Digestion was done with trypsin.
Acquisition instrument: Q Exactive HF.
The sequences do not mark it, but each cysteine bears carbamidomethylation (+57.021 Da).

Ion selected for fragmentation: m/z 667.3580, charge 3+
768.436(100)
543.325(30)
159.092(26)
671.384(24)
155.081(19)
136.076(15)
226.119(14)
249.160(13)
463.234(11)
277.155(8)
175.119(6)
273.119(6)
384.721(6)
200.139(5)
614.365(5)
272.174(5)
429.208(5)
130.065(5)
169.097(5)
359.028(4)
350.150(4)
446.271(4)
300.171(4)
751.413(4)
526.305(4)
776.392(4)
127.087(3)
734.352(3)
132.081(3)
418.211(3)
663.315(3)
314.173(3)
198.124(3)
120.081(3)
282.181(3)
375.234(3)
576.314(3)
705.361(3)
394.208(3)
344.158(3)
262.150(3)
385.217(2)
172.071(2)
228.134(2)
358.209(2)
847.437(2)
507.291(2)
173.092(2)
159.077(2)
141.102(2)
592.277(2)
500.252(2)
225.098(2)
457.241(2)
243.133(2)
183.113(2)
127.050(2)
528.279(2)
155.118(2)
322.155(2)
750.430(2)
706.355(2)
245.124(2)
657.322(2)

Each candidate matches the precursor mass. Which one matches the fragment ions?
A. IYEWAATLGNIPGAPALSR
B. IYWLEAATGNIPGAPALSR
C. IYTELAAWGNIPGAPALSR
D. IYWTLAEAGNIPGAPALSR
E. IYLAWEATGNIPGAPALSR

The answer is B.

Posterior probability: 0.99
Ions assigned: 127.09 [PG-CO internal], 136.08 [imm Y], 141.10 [AP-CO internal], 155.08 [PG internal], 159.08 [TG internal], 159.09 [imm W], 169.10 [AP internal], 172.07 [GN internal], 173.09 [AT internal], 175.12 [y1], 200.14 [NI-CO internal], 226.12 [PGA internal], 228.13 [NI internal], 243.13 [LE internal], 245.12 [y2-NH3], 249.16 [a2], 262.15 [y2], 272.17 [WL-CO internal], 273.12 [TGN internal], 277.16 [b2], 282.18 [PAL internal], 300.17 [WL internal], 314.17 [LEA internal], 322.16 [YW-CO internal], 344.16 [ATGN internal], 350.15 [YW internal], 358.21 [y3-NH3], 375.23 [y3], 384.72 [y8++], 394.21 [PGAPA internal], 446.27 [y4], 463.23 [b3], 500.25 [WLEA internal], 507.29 [PGAPAL internal], 543.33 [y5], 576.31 [b4], 592.28 [YWLE internal], 614.37 [y6], 671.38 [y7], 705.36 [b5], 750.43 [y8-H2O], 751.41 [y8-NH3], 768.44 [y8], 776.39 [b6], 847.44 [b7]